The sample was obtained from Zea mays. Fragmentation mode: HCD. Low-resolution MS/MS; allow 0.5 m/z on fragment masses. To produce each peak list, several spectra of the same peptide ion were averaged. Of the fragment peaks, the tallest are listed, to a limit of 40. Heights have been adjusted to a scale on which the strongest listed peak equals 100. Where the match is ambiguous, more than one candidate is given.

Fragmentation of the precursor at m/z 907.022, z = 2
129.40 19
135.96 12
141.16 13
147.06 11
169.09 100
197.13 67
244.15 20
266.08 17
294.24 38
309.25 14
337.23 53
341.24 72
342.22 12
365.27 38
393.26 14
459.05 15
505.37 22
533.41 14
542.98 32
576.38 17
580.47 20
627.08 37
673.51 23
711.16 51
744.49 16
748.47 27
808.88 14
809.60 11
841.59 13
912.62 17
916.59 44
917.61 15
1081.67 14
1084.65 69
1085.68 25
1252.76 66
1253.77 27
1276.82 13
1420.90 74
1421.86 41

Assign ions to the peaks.
147.06 y1 +K | 244.15 y2 +P | 341.24 y3 +P | 580.47 y6 +PAA | 748.47 y8 +PA | 916.59 y10 +PA | 459.05 y10++ | 1084.65 y12 +PA | 542.98 y12++ | 1252.76 y14 +PA | 627.08 y14++ | 1420.90 y16 +PA | 711.16 y16++ | 808.88 y18++ +PV | 197.13 b2 +PV | 294.24 b3 +P | 393.26 b4 +V | 169.09 a2 | 365.27 a4 | 533.41 a6 | 917.61 y10 isotope | 1085.68 y12 isotope | 1253.77 y14 isotope | 1421.86 y16 isotope

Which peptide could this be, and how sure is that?
PVPVPAPAPAPAPAPAAPPK (99%)

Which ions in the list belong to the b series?
b2, b3 and b4.

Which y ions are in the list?
y1, y2, y3, y6, y8, y10, y12, y14, y16 and y18.

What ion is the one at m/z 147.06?
What appears at m/z 147.06 is y1, namely the last residue (K), charge 1+.

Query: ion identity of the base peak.
m/z 169.09 is labelled a2, which refers to the first 2 residues (PV), charge 1+, minus CO.